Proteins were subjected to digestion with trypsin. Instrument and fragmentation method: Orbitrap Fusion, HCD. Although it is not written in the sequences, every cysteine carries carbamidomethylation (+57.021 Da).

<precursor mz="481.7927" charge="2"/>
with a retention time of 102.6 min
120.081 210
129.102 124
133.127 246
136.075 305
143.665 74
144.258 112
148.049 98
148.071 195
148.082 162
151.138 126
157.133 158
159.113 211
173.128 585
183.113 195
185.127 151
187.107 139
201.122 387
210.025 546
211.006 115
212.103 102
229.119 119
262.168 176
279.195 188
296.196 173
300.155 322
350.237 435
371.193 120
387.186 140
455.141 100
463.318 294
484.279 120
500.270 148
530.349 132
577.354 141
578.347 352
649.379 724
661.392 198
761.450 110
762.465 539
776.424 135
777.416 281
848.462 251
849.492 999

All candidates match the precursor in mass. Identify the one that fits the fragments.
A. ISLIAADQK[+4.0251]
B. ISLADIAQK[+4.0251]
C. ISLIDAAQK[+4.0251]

(B)
The counts of b and y ions that match are 6 for A, 10 for B and 7 for C.

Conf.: very strong, 99%
Ions assigned: 133.127 y1-H2O | 151.138 y1 | 157.133 LA-CO internal | 173.128 a2 | 183.113 b2-H2O | 185.127 LA internal | 201.122 b2 | 229.119 DI internal | 262.168 y2-NH3 | 279.195 y2 | 296.196 b3-H2O | 300.155 LAD internal | 350.237 y3 | 371.193 ADIA internal | 387.186 SLAD internal | 463.318 y4 | 500.270 b5 | 578.347 y5 | 649.379 y6 | 762.465 y7 | 849.492 y8